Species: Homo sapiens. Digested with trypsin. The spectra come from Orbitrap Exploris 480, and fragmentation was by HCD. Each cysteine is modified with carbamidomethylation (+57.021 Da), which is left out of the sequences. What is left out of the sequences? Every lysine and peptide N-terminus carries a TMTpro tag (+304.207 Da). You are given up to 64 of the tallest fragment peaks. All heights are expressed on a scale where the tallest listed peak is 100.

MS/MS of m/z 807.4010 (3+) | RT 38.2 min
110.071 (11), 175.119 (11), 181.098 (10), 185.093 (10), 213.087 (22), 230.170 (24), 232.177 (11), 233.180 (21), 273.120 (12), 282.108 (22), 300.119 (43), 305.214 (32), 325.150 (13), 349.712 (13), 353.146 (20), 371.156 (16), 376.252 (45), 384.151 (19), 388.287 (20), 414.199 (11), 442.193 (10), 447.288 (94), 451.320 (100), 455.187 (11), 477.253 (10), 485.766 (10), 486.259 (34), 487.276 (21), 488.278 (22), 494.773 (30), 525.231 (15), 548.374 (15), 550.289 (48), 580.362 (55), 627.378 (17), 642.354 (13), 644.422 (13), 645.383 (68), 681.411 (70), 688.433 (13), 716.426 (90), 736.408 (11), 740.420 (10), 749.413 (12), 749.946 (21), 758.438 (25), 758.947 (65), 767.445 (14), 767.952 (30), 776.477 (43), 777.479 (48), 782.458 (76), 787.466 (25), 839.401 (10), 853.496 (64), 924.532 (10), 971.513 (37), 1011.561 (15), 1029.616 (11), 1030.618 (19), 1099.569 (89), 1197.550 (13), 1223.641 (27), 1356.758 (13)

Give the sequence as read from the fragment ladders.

Precursor m/z = 807.4010, charge = 3+, neutral mass = 2419.181 Da.

y series, C-terminal end first, starting from the mass of water plus a proton (19.018):
y1 451.320: +432.302 = K(+304.21)
y2 580.362: +129.042 = E
y3 681.411: +101.049 = T
y4 782.458: +101.047 = T
y5 853.496: +71.038 = A
y6 924.532: +71.036 = A
y7 1011.561: +87.029 = S
y9 1223.641: +212.080 = maybe D + P; order not shown
Gap from the last y ion to MH+: 1196.55 = residues not identified by this step

b series read N-terminus first; origin at a proton (1.007):
b1 376.252: +375.245 = A with the terminal +304.21
b2 447.288: +71.036 = A
b4 645.383: +198.095 = maybe P + T; order not shown
b5 716.426: +71.043 = A
b6 787.466: +71.040 = A
b(n) 1197.550: +410.084 = residues not identified by this step

These singly charged ions give only part of the sequence: AA[198.095 Da]AA[410.084 Da][212.080 Da]SAATTEK.

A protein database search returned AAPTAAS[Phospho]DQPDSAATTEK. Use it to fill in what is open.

PT accounts for the 198.095 gap (calc. 198.100).
S[Phospho]DQ accounts for the 410.084 gap (calc. 410.084).
PD accounts for the 212.080 gap (calc. 212.080).
Total: 2419.177 Da calculated, 2419.181 Da from the precursor.

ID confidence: 99%
Fragment annotation: y1 (451.32); b2 (447.29); b5 (716.43); b9-H3PO4 (1099.57); y4 (782.46); y3 (681.41); b4 (645.38); y5 (853.50); y2 (580.36); b1 (376.25); int(PDS) (300.12); b8-H3PO4 (971.51); tag ion (305.21); y9 (1223.64); b6 (787.47); int(PDS-H2O) (282.11); int(PD) (213.09); b4-H2O (627.38); int(PDSA) (371.16); y7 (1011.56); a5 (688.43); b9 (1197.55); int(PDSAA) (442.19); y6 (924.53); int(PD-CO) (185.09)